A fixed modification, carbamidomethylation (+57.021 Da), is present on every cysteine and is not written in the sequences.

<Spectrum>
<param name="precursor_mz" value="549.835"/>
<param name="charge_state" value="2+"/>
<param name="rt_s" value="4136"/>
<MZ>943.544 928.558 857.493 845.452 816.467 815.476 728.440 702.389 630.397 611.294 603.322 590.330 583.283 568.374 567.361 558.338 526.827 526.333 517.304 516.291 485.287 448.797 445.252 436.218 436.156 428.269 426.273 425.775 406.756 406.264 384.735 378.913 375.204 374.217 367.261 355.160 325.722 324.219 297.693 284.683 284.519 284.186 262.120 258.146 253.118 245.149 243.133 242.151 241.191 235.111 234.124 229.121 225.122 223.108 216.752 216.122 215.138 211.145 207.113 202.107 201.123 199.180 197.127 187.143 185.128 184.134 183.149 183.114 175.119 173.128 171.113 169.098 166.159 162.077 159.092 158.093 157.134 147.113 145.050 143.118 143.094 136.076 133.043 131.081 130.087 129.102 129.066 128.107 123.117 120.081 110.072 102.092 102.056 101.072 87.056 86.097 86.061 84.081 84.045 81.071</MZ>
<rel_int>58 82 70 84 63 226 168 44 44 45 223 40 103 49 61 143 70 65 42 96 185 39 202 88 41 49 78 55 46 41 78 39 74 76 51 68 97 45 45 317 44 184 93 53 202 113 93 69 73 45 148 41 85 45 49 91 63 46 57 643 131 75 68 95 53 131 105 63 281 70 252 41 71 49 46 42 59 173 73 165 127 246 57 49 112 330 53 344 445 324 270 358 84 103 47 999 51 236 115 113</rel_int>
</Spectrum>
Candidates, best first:
* VALSGLLAAQR, near certain
Modified residues: none
Formula: C48H87N15O14
Calculated monoisotopic mass: 1097.6557 Da
Termini: one end was not made by the enzyme
Peak labels:
  86.097 imm. L/I
  175.119 y1
  171.113 b2
  815.476 y8
  445.252 y4
  728.440 y7
  143.118 a2
  558.338 y5
  84.045 imm. Q-NH3
  101.072 imm. Q
  928.558 y9
  374.217 y3
  258.146 int(LSG)
  158.093 y1-NH3

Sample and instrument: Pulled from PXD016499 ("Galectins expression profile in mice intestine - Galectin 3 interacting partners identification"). The sample material stems from Mus musculus. Sample conditions: strain: C57BL/6; material: jejunum enterocytes. Protease for the digest: trypsin. Precursors were fragmented using HCD.